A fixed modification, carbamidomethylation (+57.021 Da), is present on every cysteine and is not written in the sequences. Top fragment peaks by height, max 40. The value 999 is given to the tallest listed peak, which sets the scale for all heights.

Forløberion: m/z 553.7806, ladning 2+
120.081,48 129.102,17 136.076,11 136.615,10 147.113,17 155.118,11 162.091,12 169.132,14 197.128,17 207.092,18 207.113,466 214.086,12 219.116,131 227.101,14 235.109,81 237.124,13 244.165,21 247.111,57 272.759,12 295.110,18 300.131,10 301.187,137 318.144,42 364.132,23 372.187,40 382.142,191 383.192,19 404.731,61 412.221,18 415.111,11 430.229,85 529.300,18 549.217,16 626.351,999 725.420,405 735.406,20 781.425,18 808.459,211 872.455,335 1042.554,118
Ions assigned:
y_1 147.113
y_2 244.165
y_3 301.187
y_4 430.229
y_5 529.300
y_6 626.351
y_7 725.420
y_8 872.455
b_2 235.109
b_3 382.142
y_1-H2O 129.102
y_4-H2O 412.221
y_8-CH4SO 808.459
b_3-CH4SO 318.144
b_3-H2O 364.132
a_2 207.113
VP-CO internal 169.132
VP internal 197.128
M(+15.99)V-CO internal 219.116
M(+15.99)V internal 247.111
FM(+15.99) internal 295.110
PVEG internal 383.192
imm. F 120.081
Proposed peptide: SFM(+15.99)VPVEGPK
Estimated confidence: 99%
Next best: -
Molecular formula: C50H79N11O15S
Monoisotopic mass: 1105.5478 Da
Precursor mass error: -1.0 ppm
Precursor neutral mass: 1105.547 Da
Residues the ladder does not order: S1-F2

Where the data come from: Species in the dataset: Spodoptera frugiperda and Trichoplusia ni. The digestion used trypsin. Multiply charged fragments may be listed at their singly charged m/z, since the data were charge-deconvoluted.